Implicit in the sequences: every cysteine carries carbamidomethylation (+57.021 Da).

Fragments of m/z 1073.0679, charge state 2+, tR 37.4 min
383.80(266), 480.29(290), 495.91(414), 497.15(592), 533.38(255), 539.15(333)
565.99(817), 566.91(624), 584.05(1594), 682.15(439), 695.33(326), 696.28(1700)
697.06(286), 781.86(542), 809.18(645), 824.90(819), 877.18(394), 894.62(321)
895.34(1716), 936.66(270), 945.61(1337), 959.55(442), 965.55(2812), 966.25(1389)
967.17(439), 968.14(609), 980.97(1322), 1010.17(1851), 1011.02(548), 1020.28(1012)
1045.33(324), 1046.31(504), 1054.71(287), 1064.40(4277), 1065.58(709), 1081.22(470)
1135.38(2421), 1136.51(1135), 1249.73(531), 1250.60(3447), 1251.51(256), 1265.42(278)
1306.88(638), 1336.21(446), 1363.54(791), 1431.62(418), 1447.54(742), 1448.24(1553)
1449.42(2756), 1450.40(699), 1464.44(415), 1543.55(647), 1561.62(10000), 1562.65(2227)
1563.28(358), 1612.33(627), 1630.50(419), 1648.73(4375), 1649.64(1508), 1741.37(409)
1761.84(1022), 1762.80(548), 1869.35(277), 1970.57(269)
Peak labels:
m/z 696.28: y5+
m/z 809.18: y6+ +I
m/z 1135.38: y10+
m/z 1250.60: y11+ +D
m/z 1363.54: y12+ +L
m/z 682.15: y12++
m/z 1464.44: y13+ +T
m/z 1561.62: y14+ +P
m/z 1648.73: y15+ +S
m/z 824.90: y15++
m/z 1761.84: y16+ +L
m/z 945.61: y17++ +Q
m/z 980.97: y18++ +A
m/z 497.15: b5+
m/z 584.05: b6+ +S
m/z 895.34: b9+ +PTL
m/z 1010.17: b10+ +D
m/z 1265.42: b13+ +APS
m/z 1449.42: b15+ +AI
m/z 1046.31: y9-H2O+
m/z 1447.54: y13-NH3+
m/z 1543.55: y14-H2O+
m/z 480.29: b5-NH3+
m/z 565.99: b6-H2O+
m/z 877.18: b9-H2O+
m/z 1431.62: b15-H2O+
m/z 1011.02: b10+ M+1
m/z 1136.51: y10+ M+1
m/z 1251.51: y11+ M+1
m/z 1450.40: b15+ M+1
m/z 1562.65: y14+ M+1
m/z 1649.64: y15+ M+1
m/z 1762.80: y16+ M+1
Matches:
* ALAQLSPTLDAPSAIYEQTR (firm)
Modified residues: none; Molecular formula: C94H153N25O32; Calculated mass: 2144.1113 Da; Precursor error: +4.6 ppm; Backbone bonds with an ion: 12 of 19; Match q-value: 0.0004; Protein: Oligopeptidase F (C8U37_11454, A0A2T5IHP8); Position in protein: 157-176

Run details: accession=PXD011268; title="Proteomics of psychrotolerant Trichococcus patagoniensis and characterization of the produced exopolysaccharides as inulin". Sampled organism(s): Trichococcus patagoniensis. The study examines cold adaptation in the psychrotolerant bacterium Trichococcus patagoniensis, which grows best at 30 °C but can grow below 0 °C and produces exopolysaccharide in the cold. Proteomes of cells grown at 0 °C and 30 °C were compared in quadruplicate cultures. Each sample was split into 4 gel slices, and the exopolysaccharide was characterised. Recorded for this sample: strain: DSM 18806T; material: cells; treatment: growth at 30 °C; extract: French press lysate, in-gel tryptic digest; fraction: gel slice a. Proteins were proteolysed with trypsin. Spectra were recorded on LTQ Orbitrap using CID fragmentation. The fragment scans are low resolution (about ±0.5 m/z).